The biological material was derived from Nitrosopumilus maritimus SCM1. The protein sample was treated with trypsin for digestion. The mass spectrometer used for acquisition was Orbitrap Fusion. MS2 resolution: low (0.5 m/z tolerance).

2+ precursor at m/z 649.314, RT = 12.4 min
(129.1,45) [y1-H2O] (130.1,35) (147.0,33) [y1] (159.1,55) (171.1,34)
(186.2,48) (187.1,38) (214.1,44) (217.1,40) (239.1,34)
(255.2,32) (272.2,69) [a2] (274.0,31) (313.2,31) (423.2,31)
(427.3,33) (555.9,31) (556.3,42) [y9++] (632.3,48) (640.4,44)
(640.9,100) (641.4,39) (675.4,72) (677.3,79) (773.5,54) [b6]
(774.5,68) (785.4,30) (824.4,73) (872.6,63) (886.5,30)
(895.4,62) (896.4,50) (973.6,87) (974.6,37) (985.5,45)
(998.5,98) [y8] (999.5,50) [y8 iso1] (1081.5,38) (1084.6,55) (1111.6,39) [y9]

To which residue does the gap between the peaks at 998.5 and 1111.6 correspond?
Difference 113.1, in line with leucine or isoleucine (L/I) (residue mass 113.1).

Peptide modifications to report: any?
Nope.

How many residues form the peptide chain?
10 amino acid residues.

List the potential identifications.
WLDENDHLQK
Assignment confidence: confident

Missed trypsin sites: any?
Zero.

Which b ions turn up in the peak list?
b6.

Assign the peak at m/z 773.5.
The identity of the m/z 773.5 peak is b6: the first 6 residues (WLDEND), charge 1+.